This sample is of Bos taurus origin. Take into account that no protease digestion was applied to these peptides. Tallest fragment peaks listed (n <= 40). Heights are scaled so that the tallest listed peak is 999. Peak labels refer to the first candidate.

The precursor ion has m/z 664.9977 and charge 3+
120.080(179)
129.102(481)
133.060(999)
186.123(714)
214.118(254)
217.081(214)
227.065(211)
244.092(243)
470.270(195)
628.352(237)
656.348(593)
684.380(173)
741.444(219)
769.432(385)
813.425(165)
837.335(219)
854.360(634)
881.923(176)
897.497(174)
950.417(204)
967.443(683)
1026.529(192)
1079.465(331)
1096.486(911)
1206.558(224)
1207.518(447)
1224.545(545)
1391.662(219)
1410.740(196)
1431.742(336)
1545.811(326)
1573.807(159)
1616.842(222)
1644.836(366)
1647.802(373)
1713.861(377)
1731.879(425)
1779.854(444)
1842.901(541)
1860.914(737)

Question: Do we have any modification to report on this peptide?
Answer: No, none to report.

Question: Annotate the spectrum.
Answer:
133.060 y1 +N
854.360 y7
967.443 y8 +I
1096.486 y9 +E
1224.545 y10 +Q
1779.854 y14
214.118 b2 +NV
470.270 b4 +KQ
656.348 b5 +W
769.432 b6 +L
897.497 b7 +Q
1026.529 b8 +E
1410.740 b11 +IDR
1573.807 b12 +Y
1644.836 b13 +A
1731.879 b14 +S
1860.914 b15 +E
244.092 y2-H2O
837.335 y7-NH3
950.417 y8-NH3
1079.465 y9-NH3
1207.518 y10-NH3
881.923 y14-NH3²⁺
1713.861 b14-H2O
1842.901 b15-H2O
186.123 a2
628.352 a5
1545.811 a12
1616.842 a13
217.081 int. SE

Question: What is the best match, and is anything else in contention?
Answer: NVKQWLQEIDRYASEN, 99%